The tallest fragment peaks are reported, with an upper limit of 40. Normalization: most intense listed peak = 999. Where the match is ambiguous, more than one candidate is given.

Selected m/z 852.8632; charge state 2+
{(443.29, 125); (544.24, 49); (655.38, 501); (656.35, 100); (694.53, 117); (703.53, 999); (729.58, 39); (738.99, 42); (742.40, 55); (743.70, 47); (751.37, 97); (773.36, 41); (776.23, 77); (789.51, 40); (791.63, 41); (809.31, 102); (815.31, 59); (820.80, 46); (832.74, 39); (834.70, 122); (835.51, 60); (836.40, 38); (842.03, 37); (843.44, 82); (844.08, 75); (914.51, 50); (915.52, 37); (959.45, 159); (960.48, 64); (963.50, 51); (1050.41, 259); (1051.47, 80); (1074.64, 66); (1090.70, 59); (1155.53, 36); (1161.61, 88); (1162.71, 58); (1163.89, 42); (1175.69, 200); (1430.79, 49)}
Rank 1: (-17.03)-C(+57.02)GVPFSC(+57.02)C(+57.02)VPDPAQK
Confidence: 0.99
PTMs: ammonia loss on the N-terminus, carbamidomethylation on C1, carbamidomethylation on C7 and carbamidomethylation on C8; Molecular formula: C72H109N19O23S3; Calculated monoisotopic mass: 1703.7106 Da; Precursor error: +0.7 ppm; Matched intensity: 62%; Bonds covered: 7 of 14; Protein: Tetraspanin-14 (Tspan14, Q8QZY6); Observed mass: 1703.712 Da
Labelled peaks: 443.29 = y4, 544.24 = b5, 655.38 = y6, 656.35 = y6 13C, 694.53 = y12-H2O++, 703.53 = y12++, 773.36 = b7-H2O, 844.08 = precursor-H2O++, 914.51 = y8, 915.52 = y8 13C, 1050.41 = b9, 1051.47 = b9 13C, 1074.64 = y9, 1161.61 = y10, 1162.71 = y10 13C, 1430.79 = b13

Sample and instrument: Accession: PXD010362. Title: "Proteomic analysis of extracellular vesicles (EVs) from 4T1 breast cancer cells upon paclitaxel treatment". organism=Mus musculus. Sample details: strain: 4T1; material: extracellular vesicles; treatment: vehicle (cremophor); time: 72 h; medium: EV-depleted medium with 5% FBS. The instrument in this experiment was LTQ Orbitrap Elite. Fragments were measured at unit resolution, so match them within 0.5 m/z.